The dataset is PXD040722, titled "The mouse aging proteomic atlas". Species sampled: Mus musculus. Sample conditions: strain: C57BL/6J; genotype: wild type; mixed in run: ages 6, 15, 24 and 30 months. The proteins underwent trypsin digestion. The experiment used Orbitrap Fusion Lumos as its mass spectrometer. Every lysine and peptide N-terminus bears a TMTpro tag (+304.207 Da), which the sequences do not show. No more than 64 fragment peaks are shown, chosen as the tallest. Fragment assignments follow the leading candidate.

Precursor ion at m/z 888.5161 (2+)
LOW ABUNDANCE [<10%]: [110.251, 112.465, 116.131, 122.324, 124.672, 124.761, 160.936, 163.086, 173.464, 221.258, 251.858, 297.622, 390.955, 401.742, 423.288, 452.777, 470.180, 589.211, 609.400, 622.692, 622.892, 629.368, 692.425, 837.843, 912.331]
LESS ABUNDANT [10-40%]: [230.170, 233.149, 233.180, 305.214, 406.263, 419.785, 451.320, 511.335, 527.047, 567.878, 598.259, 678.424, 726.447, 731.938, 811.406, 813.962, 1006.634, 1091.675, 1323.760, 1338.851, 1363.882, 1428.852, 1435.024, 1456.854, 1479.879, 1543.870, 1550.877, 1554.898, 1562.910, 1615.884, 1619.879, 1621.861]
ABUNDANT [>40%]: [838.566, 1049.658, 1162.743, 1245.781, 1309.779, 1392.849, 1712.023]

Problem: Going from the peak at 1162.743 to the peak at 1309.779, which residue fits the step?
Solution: Subtraction gives 147.036, which matches the residue mass of methionine (M) with oxidation (147.035).

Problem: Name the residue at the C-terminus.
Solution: It is leucine or isoleucine (L/I).

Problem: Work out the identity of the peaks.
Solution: 233.15 = y2+, 305.21 = whole tag, 406.26 = b1+, 813.96 = b9-H2O++, 838.57 = b2+, 1049.66 = b4+, 1162.74 = b5+, 1245.78 = b6-CH4SO+, 1309.78 = b6+, 1392.85 = b7-CH4SO+, 1428.85 = a7+, 1456.85 = b7+, 1479.88 = b8-CH4SO+, 1543.87 = b8+

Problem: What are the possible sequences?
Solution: TKPNLM(ox)FSTL (very strong, 99%)

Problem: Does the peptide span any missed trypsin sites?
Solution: It has none.

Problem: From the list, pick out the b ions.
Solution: b1, b2, b4, b5, b6, b7 and b8.

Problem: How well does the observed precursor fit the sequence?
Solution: Error in ppm: +1.6 (calculated m/z 888.5147).

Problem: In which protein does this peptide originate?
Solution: NADH-ubiquinone oxidoreductase chain 2 (mt-Nd2, P03893), residues 320 to 329; it is shared, with other genes numbering 1.